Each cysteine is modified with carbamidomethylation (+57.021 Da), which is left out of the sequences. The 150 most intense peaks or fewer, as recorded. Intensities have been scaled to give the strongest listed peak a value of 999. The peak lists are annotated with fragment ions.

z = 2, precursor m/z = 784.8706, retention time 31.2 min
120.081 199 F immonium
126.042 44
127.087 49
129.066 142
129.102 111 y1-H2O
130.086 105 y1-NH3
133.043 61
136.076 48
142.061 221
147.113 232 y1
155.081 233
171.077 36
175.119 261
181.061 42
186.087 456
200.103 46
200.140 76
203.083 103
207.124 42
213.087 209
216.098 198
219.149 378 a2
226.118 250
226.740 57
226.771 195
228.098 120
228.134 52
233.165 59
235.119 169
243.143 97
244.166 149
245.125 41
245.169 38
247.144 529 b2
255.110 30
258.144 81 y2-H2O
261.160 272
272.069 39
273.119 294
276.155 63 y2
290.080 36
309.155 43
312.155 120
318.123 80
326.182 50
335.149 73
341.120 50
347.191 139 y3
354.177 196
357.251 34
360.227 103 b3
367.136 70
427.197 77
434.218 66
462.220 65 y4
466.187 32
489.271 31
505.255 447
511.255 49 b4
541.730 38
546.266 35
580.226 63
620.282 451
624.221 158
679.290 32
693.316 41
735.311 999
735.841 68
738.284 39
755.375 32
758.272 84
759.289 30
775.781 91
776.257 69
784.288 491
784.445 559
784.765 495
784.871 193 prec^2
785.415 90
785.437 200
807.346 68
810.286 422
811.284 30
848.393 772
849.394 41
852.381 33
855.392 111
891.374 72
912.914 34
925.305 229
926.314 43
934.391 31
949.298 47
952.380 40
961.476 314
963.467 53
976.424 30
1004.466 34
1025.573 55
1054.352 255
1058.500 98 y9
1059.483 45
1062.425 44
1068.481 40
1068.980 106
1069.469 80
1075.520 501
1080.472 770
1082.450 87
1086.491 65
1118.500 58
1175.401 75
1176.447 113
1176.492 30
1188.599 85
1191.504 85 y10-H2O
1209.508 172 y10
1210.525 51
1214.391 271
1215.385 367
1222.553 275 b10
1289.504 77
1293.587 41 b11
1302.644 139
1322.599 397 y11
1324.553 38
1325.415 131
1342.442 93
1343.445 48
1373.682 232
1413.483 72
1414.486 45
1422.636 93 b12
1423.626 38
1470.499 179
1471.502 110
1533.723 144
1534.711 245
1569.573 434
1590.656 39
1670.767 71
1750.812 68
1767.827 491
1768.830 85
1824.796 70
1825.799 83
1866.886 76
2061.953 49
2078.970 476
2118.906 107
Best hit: VFIEPQNWADAEK plus a sodium ion in place of a proton (+21.982 Da), site not determined - fairly confident, 90%
Measured neutral mass: 1567.727 Da

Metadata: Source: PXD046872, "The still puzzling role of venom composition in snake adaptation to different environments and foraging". Digestion protease: trypsin. Analysis was carried out on Orbitrap Exploris 480.